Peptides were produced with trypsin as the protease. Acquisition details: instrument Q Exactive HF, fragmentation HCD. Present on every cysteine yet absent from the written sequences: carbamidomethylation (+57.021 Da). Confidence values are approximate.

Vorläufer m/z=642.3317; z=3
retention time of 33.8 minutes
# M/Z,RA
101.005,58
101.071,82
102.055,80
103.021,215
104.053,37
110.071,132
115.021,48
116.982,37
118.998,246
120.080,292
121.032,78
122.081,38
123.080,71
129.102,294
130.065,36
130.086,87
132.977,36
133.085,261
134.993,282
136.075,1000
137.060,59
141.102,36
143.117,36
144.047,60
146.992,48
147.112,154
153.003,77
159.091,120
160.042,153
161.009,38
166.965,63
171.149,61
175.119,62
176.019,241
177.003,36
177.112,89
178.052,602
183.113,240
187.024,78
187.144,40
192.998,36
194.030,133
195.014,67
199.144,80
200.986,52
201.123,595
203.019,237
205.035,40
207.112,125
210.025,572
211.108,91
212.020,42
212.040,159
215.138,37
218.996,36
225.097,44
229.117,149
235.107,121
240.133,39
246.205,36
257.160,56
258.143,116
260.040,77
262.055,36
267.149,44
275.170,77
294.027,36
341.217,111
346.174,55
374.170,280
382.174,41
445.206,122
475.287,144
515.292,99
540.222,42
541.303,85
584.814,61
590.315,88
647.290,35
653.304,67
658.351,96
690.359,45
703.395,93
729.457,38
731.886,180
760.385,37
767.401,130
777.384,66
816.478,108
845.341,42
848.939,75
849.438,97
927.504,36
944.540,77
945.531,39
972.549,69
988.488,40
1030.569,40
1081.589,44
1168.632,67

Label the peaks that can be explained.
147.112 [y1], 275.170 [y2], 475.287 [y4], 590.315 [y5], 703.395 [y6], 816.478 [y7], 944.540 [y8], 1081.589 [y9], 541.303 [y9^2], 1168.632 [y10], 584.814 [y10^2], 658.351 [y11^2], 731.886 [y12^2], 767.401 [y13^2], 848.939 [y14^2], 229.117 [b2], 129.102 [y1-18], 130.086 [y1-17], 257.160 [y2-18], 258.143 [y2-17], 927.504 [y8-17], 211.108 [b2-18], 374.170 [b3-18], 445.206 [b4-18], 102.055 [a1], 201.123 [a2], 382.174 [int. YAF], 101.071 [immonium Q], 110.071 [immonium H], 120.080 [immonium F], 136.075 [immonium Y], 849.438 [y14^2 M+1]

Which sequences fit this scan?
EVYAFFSHQLLDSLQK
Match probability: 99%
Runners-up: nothing close

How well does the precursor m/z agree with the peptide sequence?
+0.1 ppm, based on a calculated m/z of 642.3316.

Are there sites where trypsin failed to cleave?
Missed sites: 0.